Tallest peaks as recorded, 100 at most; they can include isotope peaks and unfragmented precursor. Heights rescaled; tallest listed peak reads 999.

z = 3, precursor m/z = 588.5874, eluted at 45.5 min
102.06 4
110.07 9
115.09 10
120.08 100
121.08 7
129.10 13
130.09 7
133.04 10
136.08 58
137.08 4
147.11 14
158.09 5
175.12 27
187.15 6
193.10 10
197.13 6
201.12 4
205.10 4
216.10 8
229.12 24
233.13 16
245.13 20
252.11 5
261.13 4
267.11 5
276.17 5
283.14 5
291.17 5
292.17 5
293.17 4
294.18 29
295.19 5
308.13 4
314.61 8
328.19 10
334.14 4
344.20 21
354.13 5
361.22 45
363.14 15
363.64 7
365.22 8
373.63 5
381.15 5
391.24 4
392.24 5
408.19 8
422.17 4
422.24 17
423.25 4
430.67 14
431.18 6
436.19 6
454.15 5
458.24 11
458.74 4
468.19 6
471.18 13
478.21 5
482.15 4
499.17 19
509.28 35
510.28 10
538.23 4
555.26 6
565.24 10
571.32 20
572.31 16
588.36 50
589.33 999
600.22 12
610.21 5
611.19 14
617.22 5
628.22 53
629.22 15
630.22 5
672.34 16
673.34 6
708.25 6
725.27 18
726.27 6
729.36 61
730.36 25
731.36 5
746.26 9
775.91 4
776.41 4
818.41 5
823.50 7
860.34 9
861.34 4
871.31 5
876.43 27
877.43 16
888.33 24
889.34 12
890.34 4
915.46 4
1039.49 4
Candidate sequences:
1) C(cam)SNHEPYFGYSGAFK: 0.99
Formula: C80H106N20O24S
Theoretical neutral mass: 1762.7410 Da
Mass error: -0.3 ppm
Bond coverage: 11 of 14
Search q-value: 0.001
Neutral mass: 1762.740 Da
Termini: one end was not made by the enzyme
Residues whose order the peaks leave open: C1-H4
Labelled peaks: 102.06 [imm E]; 110.07 [imm H]; 120.08 [imm F]; 121.08 [imm F isotope]; 129.10 [y1-H2O]; 130.09 [y1-NH3]; 133.04 [a1]; 136.08 [imm Y]; 137.08 [imm Y isotope]; 147.11 [y1]; 205.10 [internal FG]; 216.10 [internal SGA]; 233.13 [internal PY-CO]; 252.11 [internal NH]; 261.13 [internal PY]; 267.11 [internal HE]; 276.17 [y2-H2O]; 294.18 [y2]; 295.19 [y2 isotope]; 308.13 [internal GYS]; 314.61 [b5++]; 354.13 [b6-H2O++]; 363.14 [b6++]; 363.64 [b6++ isotope]; 365.22 [y3]; 381.15 [internal NHE]; 408.19 [internal PYF]; 422.24 [y4]; 423.25 [y4 isotope]; 468.19 [internal SNHE]; 471.18 [a4]; 478.21 [internal NHEP]; 482.15 [b4-NH3]; 499.17 [b4]; 509.28 [y5]; 510.28 [y5 isotope]; 600.22 [a5]; 610.21 [b5-H2O]; 611.19 [b5-NH3]; 628.22 [b5]; 629.22 [b5 isotope]; 630.22 [b5 2nd isotope]; 672.34 [y6]; 673.34 [y6 isotope]; 708.25 [b6-NH3]; 725.27 [b6]; 726.27 [b6 isotope]; 729.36 [y7]; 730.36 [y7 isotope]; 731.36 [y7 2nd isotope]; 860.34 [a7]; 861.34 [a7 isotope]; 871.31 [b7-NH3]; 876.43 [y8]; 877.43 [y8 isotope]; 888.33 [b7]; 889.34 [b7 isotope]; 890.34 [b7 2nd isotope]; 1039.49 [y9]

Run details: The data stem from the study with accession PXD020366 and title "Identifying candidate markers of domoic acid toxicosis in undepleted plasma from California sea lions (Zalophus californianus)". The specimen is from Zalophus californianus. Re-analysis of undepleted plasma from California sea lions with or without chronic domoic acid toxicosis, to find candidate protein markers of the disease. 31 plasma samples (14 with toxicosis, 17 without) were analysed in randomized order by label-free shotgun proteomics, with a pooled sample as technical replicate. Conditions of this sample: material: plasma, undepleted. Enzyme used for proteolysis: trypsin. Instrument | Orbitrap Fusion Lumos.